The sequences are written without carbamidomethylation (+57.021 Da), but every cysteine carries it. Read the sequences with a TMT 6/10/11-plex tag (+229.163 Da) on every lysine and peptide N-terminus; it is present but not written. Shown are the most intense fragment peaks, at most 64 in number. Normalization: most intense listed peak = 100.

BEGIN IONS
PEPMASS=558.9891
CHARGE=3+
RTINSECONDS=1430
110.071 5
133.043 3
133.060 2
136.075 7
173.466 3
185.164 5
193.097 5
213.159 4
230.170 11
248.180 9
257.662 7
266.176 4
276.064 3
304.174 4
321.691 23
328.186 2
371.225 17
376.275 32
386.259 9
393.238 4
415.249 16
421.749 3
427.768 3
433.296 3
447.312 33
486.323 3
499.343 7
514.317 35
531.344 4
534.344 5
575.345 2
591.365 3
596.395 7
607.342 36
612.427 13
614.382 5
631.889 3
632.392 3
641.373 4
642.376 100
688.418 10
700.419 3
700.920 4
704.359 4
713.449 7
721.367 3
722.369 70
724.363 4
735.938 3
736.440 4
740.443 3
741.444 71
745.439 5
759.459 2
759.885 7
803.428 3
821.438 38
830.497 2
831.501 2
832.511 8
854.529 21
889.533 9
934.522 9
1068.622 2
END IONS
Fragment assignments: [(133.043, "imm. C(cam)"), (185.164, "VL-28 internal"), (213.159, "VL internal"), (230.170, "tag ion"), (276.064, "DC internal"), (304.174, "y3^2+"), (328.186, "LVD internal"), (376.275, "y1"), (415.249, "b3"), (447.312, "y2"), (486.323, "a4"), (514.317, "b4"), (607.342, "y3"), (614.382, "a5"), (642.376, "b5"), (704.359, "y4-18"), (713.449, "a6"), (722.369, "y4"), (741.444, "b6"), (803.428, "y5-18"), (821.438, "y5"), (854.529, "b7"), (934.522, "y6"), (1068.622, "b9")]
Peptide candidates:
* GGAVQVLVDCAK: almost certain
Modified residues: only the fixed ones; Formula: C67[13C]8H129N17[15N]2O21S; Monoisotopic mass: 1673.9540 Da; Precursor mass error: -5.1 ppm; Explained intensity: 70%; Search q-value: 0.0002; Protein's organism: Chaetomium thermophilum; Neutral mass: 1673.945 Da

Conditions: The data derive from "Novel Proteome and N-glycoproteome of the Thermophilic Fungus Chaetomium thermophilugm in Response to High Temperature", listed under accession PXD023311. Derived from Thermochaetoides thermophila. Conditions of this sample: strain: CGMCC 3.17990; material: mycelium; medium: CCM medium; time: 3 days growth; temperature: 30, 50 and 55 °C mixed in one TMT set; fraction: 9. The proteins underwent trypsin digestion. Acquisition: HCD on Q Exactive Plus.